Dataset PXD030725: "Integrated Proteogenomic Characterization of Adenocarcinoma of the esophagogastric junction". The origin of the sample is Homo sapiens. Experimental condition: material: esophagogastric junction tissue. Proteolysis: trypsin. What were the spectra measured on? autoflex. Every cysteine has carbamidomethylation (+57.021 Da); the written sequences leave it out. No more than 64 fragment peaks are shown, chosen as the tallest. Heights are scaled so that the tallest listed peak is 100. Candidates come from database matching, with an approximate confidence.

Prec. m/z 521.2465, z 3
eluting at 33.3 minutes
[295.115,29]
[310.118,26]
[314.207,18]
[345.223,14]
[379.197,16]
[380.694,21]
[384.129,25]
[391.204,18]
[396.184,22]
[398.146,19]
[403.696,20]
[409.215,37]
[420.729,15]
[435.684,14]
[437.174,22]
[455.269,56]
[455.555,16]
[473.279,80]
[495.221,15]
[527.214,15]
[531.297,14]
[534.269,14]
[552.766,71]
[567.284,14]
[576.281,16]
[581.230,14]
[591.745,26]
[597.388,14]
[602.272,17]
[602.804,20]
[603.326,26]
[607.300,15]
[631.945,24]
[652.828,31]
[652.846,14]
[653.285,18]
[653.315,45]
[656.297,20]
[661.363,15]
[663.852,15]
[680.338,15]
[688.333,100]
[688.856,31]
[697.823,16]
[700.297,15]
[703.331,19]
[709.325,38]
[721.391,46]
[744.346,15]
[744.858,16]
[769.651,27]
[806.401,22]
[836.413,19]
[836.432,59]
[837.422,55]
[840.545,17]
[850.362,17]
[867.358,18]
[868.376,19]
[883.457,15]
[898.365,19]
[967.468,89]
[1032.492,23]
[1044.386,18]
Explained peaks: y12^2 at 688.333, y8 at 967.468, y4 at 473.279, y9^2 at 552.766, y7 at 836.432, y4-H2O at 455.269, y6 at 721.391, y11^2 at 652.828, y5-NH3 at 603.326, y13-NH3^2 at 744.346, y3 at 345.223
Rank 1: GEATVHMDTFQVAR [high, 99%]
Elemental formula: C66H104N20O22S | Matched intensity: 35% | Bonds covered: 8 of 13 | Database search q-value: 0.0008 | Source protein: PTB-containing, cubilin and LRP1-interacting protein (PID1, Q7Z2X4) | Location: 152-165 | Observed mass: 1560.718 Da | Order taken from the database: G1-E2, T4-V5, T9-F10, V12-R14